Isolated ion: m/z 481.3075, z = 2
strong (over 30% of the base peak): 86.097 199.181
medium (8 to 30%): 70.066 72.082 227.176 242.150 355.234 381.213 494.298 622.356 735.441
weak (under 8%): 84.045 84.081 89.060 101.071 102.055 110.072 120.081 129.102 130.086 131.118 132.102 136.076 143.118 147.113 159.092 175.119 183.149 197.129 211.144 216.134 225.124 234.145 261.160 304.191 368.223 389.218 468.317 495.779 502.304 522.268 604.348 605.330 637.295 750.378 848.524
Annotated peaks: 147.113: y1 +K, 234.145: y2 +S, 381.213: y3 +F, 494.298: y4 +I, 622.356: y5 +Q, 735.441: y6 +L, 368.223: y6^2, 848.524: y7 +L, 227.176: b2 +LL, 468.317: b4 +LQ, 129.102: y1-H2O, 130.086: y1-NH3, 216.134: y2-H2O, 604.348: y5-H2O, 605.330: y5-NH3, 199.181: a2, 242.150: int(LQ), 261.160: int(IF), 355.234: int(LLQ), 389.218: int(QIF), 502.304: int(LQIF), 84.045: imm(Q-NH3), 84.081: imm(K-NH3), 86.097: imm(L/I), 101.071: imm(Q), 120.081: imm(F)
Best hit: LLLQIFSK
Conf.: very strong, 99%
Lower-ranked matches: none
Mods: none; Formula: C47H80N10O11; Monoisotopic mass: 960.6008 Da; Error: -0.4 ppm; Backbone bonds with an ion: 7 of 7; Precursor neutral mass: 960.600 Da; Order not shown by the fragments: none

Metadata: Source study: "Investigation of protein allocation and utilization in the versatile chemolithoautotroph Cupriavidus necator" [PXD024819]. The biological source of the sample is Cupriavidus necator H16. Enzyme: trypsin. Spectra were acquired by HCD fragmentation; the instrument was Q Exactive HF.